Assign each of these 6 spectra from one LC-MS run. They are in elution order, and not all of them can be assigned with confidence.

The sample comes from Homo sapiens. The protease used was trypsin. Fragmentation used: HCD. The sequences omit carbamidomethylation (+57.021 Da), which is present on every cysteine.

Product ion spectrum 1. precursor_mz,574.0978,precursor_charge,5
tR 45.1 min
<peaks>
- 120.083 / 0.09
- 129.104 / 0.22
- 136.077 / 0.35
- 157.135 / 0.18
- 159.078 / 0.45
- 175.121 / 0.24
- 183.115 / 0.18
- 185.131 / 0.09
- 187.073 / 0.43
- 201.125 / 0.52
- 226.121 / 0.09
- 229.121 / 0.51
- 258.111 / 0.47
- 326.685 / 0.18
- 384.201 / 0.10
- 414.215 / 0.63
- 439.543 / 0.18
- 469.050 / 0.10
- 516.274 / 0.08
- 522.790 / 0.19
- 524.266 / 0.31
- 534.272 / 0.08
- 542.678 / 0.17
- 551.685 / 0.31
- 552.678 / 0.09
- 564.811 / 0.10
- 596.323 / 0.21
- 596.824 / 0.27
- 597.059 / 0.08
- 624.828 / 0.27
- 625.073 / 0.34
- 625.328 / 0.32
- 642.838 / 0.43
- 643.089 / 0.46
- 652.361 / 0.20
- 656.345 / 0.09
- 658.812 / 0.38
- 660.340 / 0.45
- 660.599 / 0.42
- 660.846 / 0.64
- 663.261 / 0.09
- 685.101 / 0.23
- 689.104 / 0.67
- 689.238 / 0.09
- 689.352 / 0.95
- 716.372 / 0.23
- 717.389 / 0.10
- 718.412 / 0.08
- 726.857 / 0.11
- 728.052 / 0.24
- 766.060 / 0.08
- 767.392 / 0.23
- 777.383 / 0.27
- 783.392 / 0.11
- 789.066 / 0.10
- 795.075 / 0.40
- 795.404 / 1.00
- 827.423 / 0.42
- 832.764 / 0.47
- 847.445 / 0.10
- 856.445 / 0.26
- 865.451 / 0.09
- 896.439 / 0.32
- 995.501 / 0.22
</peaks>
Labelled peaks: 175.12 [y1], 524.27 [y3], 652.36 [y4], 326.69 [y4++], 767.39 [y5], 384.20 [y5++], 896.44 [y6], 995.50 [y7], 726.86 [y10++], 777.38 [y11++], 766.06 [y17+++], 795.08 [y18+++], 832.76 [y19+++], 856.45 [y20+++], 229.12 [b2], 201.13 [a2], 258.11 [int DAA], 120.08 [imm. F], 136.08 [imm. Y], 795.40 [y18+++ iso1]
ID: IDAAISDKEKNKTYFFVEDKYWR
Confidence: 99%
Formula: C133H196N32O39 | Backbone bonds with an ion: 13 of 22

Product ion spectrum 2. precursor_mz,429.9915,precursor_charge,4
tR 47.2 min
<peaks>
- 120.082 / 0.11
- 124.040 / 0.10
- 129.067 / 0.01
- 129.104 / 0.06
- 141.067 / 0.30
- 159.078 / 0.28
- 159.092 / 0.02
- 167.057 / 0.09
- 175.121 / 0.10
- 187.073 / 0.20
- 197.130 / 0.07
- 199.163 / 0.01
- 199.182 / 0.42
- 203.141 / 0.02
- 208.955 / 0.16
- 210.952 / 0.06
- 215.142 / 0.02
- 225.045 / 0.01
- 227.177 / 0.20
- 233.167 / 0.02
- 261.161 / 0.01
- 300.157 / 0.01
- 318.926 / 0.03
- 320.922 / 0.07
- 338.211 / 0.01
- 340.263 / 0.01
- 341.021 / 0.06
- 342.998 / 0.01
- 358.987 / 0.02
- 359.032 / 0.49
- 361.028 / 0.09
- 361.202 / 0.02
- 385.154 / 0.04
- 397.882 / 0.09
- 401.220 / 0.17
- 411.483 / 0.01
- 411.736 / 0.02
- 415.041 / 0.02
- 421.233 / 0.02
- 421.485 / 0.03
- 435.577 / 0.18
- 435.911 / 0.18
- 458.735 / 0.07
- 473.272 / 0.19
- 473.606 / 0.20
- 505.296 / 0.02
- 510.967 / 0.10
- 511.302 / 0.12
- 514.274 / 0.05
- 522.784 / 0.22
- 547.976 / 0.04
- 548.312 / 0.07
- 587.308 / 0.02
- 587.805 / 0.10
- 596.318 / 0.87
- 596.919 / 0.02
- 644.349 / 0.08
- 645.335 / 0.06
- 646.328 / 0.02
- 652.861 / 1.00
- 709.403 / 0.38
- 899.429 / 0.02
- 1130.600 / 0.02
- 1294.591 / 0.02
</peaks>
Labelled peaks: 175.12 [y1], 361.20 [y2], 645.34 [y4], 401.22 [y5++], 458.74 [y6++], 522.78 [y7++], 596.32 [y8++], 397.88 [y8+++], 652.86 [y9++], 435.58 [y9+++], 709.40 [y10++], 473.27 [y10+++], 510.97 [y11+++], 187.07 [b2], 300.16 [b3], 899.43 [y6-NH3], 514.27 [y7-NH3++], 587.31 [y8-H2O++], 587.81 [y8-NH3++], 644.35 [y9-NH3++], 159.08 [a2], 199.18 [int IL-CO], 227.18 [int IL], 233.17 [int IF-CO], 261.16 [int IF], 340.26 [int ILI], 120.08 [imm. F], 159.09 [imm. W], 435.91 [y9+++ iso1], 473.61 [y10+++ iso1], 511.30 [y11+++ iso1]
ID: GEILIFKDRHFWR
Confidence: 99%
Formula: C82H121N23O18 | Backbone bonds with an ion: 10 of 12

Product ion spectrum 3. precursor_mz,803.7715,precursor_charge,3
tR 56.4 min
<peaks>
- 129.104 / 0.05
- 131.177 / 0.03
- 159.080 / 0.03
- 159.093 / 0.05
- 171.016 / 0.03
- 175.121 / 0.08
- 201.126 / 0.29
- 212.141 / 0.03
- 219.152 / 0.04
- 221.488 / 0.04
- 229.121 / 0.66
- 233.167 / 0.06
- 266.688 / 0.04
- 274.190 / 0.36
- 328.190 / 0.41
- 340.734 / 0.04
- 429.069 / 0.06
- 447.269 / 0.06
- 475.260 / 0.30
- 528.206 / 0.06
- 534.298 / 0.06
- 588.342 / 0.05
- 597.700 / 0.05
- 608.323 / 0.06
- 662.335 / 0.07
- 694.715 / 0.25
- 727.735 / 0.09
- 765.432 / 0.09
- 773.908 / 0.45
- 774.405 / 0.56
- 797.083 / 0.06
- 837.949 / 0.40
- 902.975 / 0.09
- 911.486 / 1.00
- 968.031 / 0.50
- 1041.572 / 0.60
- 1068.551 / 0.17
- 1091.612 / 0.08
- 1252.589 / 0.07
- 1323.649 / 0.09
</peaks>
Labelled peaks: 175.12 [y1], 274.19 [y2], 773.91 [y13++], 837.95 [y14++], 911.49 [y15++], 968.03 [y16++], 1041.57 [y17++], 694.72 [y17+++], 727.74 [y18+++], 765.43 [y19+++], 229.12 [b2], 328.19 [b3], 475.26 [b4], 588.34 [b5], 902.98 [y15-NH3++], 201.13 [a2], 159.09 [imm. W], 774.41 [y13++ iso1]
ID: DLVFIFKGNQFWAIRGNEVR
Confidence: 90%
Formula: C113H169N31O28 | Backbone bonds with an ion: 9 of 19

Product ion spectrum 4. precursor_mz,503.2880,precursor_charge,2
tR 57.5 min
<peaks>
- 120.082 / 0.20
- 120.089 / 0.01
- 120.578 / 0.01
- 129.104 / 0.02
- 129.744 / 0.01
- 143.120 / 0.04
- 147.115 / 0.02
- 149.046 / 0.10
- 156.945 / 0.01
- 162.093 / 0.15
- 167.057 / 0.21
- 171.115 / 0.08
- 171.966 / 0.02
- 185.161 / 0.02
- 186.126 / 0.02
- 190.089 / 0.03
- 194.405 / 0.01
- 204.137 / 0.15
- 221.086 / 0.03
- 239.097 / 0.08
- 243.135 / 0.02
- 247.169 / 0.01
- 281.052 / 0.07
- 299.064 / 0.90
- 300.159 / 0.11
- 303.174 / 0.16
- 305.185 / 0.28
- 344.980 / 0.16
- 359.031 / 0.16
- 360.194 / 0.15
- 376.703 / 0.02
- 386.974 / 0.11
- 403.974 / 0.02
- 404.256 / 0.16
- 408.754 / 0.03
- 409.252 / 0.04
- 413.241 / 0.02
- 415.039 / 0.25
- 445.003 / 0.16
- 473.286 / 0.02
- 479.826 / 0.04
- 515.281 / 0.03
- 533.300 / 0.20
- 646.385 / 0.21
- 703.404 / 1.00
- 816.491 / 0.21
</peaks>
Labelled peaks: 147.12 [y1], 204.14 [y2], 305.19 [y3], 404.26 [y4], 533.30 [y5], 646.39 [y6], 703.40 [y7], 816.49 [y8], 408.75 [y8++], 190.09 [b1], 303.17 [b2], 360.19 [b3], 473.29 [b4], 129.10 [y1-H2O], 186.13 [y2-H2O], 162.09 [a1], 143.12 [int LG-CO], 171.12 [int LG], 243.14 [int LE], 300.16 [int GLE], 413.24 [int LGLE], 120.08 [imm. F]
ID: [+42.0106]-FLGLEVTGK
Confidence: 99%
Formula: C47H76N10O14 | Backbone bonds with an ion: 8 of 8

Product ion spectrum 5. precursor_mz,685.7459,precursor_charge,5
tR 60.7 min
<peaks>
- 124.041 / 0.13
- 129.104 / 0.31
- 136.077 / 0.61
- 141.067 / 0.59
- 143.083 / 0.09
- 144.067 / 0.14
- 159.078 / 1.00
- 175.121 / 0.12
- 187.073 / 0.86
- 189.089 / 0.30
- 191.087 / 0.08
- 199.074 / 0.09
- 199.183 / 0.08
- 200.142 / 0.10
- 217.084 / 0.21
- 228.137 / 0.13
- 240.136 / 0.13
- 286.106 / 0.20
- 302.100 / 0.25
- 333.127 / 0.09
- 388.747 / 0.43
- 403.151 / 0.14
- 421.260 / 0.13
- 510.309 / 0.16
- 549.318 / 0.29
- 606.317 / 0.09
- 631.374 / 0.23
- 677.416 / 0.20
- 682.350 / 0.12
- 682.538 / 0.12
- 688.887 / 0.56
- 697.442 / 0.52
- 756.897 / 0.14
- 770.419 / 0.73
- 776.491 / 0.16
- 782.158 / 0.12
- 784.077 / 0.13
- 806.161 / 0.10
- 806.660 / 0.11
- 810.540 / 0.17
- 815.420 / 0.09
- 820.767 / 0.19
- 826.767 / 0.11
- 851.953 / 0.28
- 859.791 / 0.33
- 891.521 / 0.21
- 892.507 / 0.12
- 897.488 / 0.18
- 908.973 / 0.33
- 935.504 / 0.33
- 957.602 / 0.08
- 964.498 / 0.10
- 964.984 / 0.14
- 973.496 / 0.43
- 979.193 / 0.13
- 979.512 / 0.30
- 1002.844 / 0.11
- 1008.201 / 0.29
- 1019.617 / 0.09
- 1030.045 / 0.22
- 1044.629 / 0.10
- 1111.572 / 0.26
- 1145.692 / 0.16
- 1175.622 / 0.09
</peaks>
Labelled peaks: 175.12 [y1], 421.26 [y3], 892.51 [y7], 631.37 [y10++], 688.89 [y11++], 770.42 [y12++], 851.95 [y13++], 908.97 [y14++], 606.32 [y14+++], 973.50 [y15++], 1030.05 [y16++], 1111.57 [y17++], 1175.62 [y18++], 784.08 [y18+++], 826.77 [y19+++], 859.79 [y20+++], 897.49 [y21+++], 935.50 [y22+++], 979.19 [y23+++], 1008.20 [y24+++], 187.07 [b2], 302.10 [b3], 403.15 [b4], 964.50 [y15-H2O++], 964.98 [y15-NH3++], 159.08 [a2], 682.35 [precursor-NH3^5], 136.08 [imm. Y]
ID: GEDTSMNLVQKYLENYYDLKKDVKQ[+0.9840]FVR
Confidence: 60%
Lower-ranked matches: GEDTSMNLVQKYLEN[+0.9840]YYDLKKDVKQFVR, probability 25%

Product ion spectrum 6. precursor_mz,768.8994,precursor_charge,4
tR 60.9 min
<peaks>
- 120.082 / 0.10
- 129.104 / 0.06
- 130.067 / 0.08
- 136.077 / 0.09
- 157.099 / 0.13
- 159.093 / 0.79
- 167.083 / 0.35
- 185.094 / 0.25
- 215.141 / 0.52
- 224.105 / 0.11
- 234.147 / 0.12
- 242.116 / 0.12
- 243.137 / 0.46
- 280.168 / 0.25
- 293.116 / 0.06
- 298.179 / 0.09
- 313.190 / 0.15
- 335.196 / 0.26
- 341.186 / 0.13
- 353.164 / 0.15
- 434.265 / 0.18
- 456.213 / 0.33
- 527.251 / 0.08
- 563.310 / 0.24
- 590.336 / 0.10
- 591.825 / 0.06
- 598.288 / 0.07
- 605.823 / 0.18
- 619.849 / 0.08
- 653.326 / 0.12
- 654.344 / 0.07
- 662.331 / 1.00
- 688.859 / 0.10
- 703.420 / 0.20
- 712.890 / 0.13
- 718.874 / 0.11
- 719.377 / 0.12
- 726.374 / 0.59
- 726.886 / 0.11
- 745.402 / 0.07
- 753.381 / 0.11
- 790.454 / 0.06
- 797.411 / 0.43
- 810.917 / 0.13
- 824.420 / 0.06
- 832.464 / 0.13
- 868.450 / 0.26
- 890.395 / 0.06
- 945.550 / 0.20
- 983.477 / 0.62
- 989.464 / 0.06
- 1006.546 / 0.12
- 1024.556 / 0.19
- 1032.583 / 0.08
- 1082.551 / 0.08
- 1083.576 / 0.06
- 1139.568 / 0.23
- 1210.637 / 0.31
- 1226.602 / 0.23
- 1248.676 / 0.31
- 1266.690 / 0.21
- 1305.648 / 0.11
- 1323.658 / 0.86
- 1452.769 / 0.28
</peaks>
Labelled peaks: 234.15 [y2], 335.20 [y3], 434.27 [y4], 563.31 [y5], 726.37 [y6], 797.41 [y7], 868.45 [y8], 983.48 [y9], 1082.55 [y10], 1139.57 [y11], 1226.60 [y12], 1323.66 [y13], 662.33 [y13++], 718.87 [y14++], 810.92 [y16++], 243.14 [b2], 719.38 [b6], 832.46 [b7], 945.55 [b8], 1032.58 [b9], 1266.69 [b11], 1452.77 [b12], 726.89 [b12++], 129.10 [y1-H2O], 1305.65 [y13-H2O], 653.33 [y13-H2O++], 753.38 [y15-H2O++], 1248.68 [b11-H2O], 215.14 [a2], 157.10 [int GV], 167.08 [int PS-H2O], 185.09 [int PS], 224.11 [int PSG-H2O], 242.12 [int PSG], 280.17 [int PSL-H2O], 293.12 [int YE], 298.18 [int PSL], 341.19 [int PSGV], 456.21 [int PSGVD], 527.25 [int PSGVDA], 590.34 [int PELHL], 703.42 [int PELHLI], 120.08 [imm. F], 136.08 [imm. Y]
ID: LEPELHLISSFWPSLPSGVDAAYEVTSK
Confidence: 99%
Formula: C142H214N32O44 | Backbone bonds with an ion: 20 of 27